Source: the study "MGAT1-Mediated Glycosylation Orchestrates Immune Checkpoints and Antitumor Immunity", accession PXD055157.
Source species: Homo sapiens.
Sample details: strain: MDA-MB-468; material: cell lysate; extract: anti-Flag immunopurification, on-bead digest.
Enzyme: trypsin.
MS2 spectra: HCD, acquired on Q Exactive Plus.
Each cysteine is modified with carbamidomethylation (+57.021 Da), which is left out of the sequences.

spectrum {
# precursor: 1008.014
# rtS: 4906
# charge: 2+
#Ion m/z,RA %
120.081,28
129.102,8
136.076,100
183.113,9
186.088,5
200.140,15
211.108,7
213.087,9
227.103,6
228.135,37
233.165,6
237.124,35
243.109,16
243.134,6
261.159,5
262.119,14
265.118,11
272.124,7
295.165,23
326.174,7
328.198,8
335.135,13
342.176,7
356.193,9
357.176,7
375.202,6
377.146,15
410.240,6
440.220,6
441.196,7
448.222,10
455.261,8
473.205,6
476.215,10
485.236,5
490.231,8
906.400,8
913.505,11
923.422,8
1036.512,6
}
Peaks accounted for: 295.17 y2; 228.14 b2; 375.20 b3; 490.23 b4; 923.42 b8; 1036.51 b9; 211.11 b2-NH3; 473.21 b4-NH3; 906.40 b8-NH3; 200.14 a2; 186.09 internal AN; 237.12 internal TY-CO; 243.11 internal GAN; 243.13 internal IE; 262.12 internal NF; 265.12 internal TY; 335.14 internal NGY; 342.18 internal VGAN; 356.19 internal GANI; 357.18 internal NIE; 377.15 internal NFD; 448.22 internal NGYI; 476.22 internal NFDV; 120.08 imm. F; 136.08 imm. Y
Best match: INFDVNGYIVGANIETYL
Probability correct: 90%
PTMs: none
Molecular formula: C93H139N21O29
Calculated mass: 2014.0048 Da
Explained intensity: 79%
Backbone bonds with an ion: 6 of 17
Protein: Myosin-9 (MYH9, P35579)
Observed mass: 2014.013 Da
Termini: one end was not made by the enzyme
Order taken from the database: I1-N2, V5-Y8, V10-T16, Y17-L18